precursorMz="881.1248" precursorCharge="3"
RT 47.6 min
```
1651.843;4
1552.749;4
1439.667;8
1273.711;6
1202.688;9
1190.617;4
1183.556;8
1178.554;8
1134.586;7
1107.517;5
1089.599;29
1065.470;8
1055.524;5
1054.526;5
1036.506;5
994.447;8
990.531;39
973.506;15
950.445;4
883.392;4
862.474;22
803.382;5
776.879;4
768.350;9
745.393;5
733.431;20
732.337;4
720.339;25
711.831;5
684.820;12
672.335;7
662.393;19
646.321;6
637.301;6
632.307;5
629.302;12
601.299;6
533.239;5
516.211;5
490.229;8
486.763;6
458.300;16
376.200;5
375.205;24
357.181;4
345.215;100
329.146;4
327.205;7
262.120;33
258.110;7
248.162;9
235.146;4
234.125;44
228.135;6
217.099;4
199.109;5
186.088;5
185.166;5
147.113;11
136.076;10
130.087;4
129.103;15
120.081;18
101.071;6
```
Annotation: 345.215: y3, 234.125: a2, 990.531: y9, 262.120: b2, 1089.599: y10, 720.339: b13 2+, 375.205: b3, 862.474: y8, 733.431: y7, 662.393: y6, 120.081: F immonium, 458.300: y4, 129.103: y1-H2O, 973.506: y9-NH3, 684.820: b12 2+, 147.113: y1, 248.162: y2, 1202.688: y11, 768.350: b6, 490.229: b4, 1439.667: b13, 1183.556: b10, 327.205: y3-H2O, 258.110: internal QE, 637.301: b5, 486.763: y9-H2O 2+, 101.071: Q immonium, 1273.711: y12, 228.135: internal VQ, 711.831: b13-NH3 2+, 199.109: internal PT, 1036.506: b9-H2O, 186.088: internal GQ, 130.087: y1-NH3, 329.146: internal QEA, 1552.749: b14, 1190.617: y22 2+, 776.879: b14 2+, 357.181: internal VQE, 1651.843: b15
Proposed peptides:
- NFIDFMKSAEGQALVQEAGFIPTK [0.99]
PTMs: none | Calculated monoisotopic mass: 2640.3258 Da | Error: +10.1 ppm | Intensity explained: 80% | Backbone bonds with an ion: 17 of 23 | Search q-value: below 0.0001 | Protein match: Phosphate-binding protein (pstS, Q728X5) | Taxon: Nitratidesulfovibrio vulgaris | Neutral mass: 2640.353 Da

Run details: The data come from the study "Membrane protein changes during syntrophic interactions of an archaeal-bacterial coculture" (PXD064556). The study covers Nitratidesulfovibrio vulgaris str. Hildenborough and Methanococcus maripaludis S2. The peptides result from digestion with trypsin. Fragment spectra were generated by HCD and measured on Orbitrap Exploris 480.